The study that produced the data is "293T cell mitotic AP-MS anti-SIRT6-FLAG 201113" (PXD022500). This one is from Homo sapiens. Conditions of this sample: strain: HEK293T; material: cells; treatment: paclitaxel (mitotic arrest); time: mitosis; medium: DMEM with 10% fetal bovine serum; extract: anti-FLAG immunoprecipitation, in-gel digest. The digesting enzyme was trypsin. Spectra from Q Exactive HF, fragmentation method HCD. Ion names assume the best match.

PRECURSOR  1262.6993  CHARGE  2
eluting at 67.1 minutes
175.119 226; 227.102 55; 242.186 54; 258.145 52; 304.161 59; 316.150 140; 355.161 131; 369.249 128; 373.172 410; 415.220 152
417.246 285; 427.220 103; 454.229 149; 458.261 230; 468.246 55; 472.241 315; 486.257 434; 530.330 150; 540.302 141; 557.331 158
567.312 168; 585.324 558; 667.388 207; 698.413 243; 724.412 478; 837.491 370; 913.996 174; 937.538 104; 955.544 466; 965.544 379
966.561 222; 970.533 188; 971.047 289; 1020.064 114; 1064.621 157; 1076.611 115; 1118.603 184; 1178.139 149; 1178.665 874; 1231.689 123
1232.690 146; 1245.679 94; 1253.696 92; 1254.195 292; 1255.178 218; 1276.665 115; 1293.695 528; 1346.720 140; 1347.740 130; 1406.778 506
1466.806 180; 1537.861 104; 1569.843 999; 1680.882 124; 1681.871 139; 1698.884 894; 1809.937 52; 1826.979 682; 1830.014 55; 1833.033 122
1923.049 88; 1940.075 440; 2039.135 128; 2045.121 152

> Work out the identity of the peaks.
175.119 -> y1; 304.161 -> y2; 417.246 -> y3; 530.330 -> y4; 667.388 -> y5; 724.412 -> y6; 837.491 -> y7; 965.544 -> y8; 1064.621 -> y9; 1178.665 -> y10; 1293.695 -> y11; 1406.778 -> y12; 1569.843 -> y13; 1698.884 -> y14; 1826.979 -> y15; 913.996 -> y15²⁺; 1940.075 -> y16; 970.533 -> y16²⁺; 2039.135 -> y17; 1020.064 -> y17²⁺; 1076.611 -> y18²⁺; 258.145 -> b3; 373.172 -> b4; 486.257 -> b5; 585.324 -> b6; 698.413 -> b7; 955.544 -> b9; 1118.603 -> b10; 1231.689 -> b11; 1346.720 -> b12; 1276.665 -> y11-NH3; 1680.882 -> y14-H2O; 1681.871 -> y14-NH3; 1809.937 -> y15-NH3; 1923.049 -> y16-NH3; 355.161 -> b4-H2O; 468.246 -> b5-H2O; 567.312 -> b6-H2O; 937.538 -> b9-H2O; 458.261 -> a5; 557.331 -> a6; 1253.696 -> precursor-H2O²⁺; 242.186 -> int. LK; 316.150 -> int. ISD; 415.220 -> int. SDLV; 1232.690 -> b11 isotope

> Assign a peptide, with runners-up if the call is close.
GISDLVLKEYLDNVQLGHILER
Probability: 99%

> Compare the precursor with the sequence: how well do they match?
The theoretical value, m/z 1262.6921, yields a relative error of +5.7 ppm.

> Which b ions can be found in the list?
b3, b4, b5, b6, b7, b9, b10, b11 and b12.

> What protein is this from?
ATP-binding cassette sub-family D member 3 (ABCD3, P28288), residues 536 to 557.